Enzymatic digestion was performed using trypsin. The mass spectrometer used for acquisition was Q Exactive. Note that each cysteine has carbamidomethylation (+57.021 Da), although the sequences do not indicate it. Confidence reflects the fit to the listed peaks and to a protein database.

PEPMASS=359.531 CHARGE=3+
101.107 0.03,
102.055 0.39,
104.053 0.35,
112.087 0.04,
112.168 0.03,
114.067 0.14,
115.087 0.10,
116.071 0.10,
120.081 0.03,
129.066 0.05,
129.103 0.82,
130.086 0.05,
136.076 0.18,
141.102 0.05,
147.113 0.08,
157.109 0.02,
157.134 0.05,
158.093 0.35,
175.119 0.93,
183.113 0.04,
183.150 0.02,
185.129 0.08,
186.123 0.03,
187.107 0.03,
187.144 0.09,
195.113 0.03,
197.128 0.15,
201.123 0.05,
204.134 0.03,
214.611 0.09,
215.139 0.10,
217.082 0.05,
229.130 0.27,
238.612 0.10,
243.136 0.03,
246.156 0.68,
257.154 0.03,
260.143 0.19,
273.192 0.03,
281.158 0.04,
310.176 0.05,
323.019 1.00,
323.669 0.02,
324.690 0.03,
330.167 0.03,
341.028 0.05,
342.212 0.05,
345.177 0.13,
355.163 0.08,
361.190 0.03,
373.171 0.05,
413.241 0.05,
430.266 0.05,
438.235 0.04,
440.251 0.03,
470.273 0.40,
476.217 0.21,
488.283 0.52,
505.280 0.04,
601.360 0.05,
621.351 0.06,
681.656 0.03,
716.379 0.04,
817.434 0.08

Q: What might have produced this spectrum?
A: MKTDIQ[+0.9840]IAR [confident]

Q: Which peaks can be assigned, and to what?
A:
m/z 175.119: y1 +R
m/z 246.156: y2 +A
m/z 488.283: y4 +Q[+0.9840]I
m/z 601.360: y5 +I
m/z 817.434: y7 +TD
m/z 260.143: b2 +MK
m/z 361.190: b3 +T
m/z 476.217: b4 +D
m/z 238.612: b4²⁺
m/z 157.109: y1-H2O
m/z 158.093: y1-NH3
m/z 229.130: y2-NH3
m/z 342.212: y3-NH3
m/z 470.273: y4-H2O
m/z 157.134: int. IA-CO
m/z 185.129: int. IA
m/z 215.139: int. IQ[+0.9840]-CO
m/z 217.082: int. TD
m/z 243.136: int. IQ[+0.9840]
m/z 330.167: int. TDI
m/z 345.177: int. KTD
m/z 101.107: immonium K
m/z 104.053: immonium M
m/z 112.087: immonium R-NH3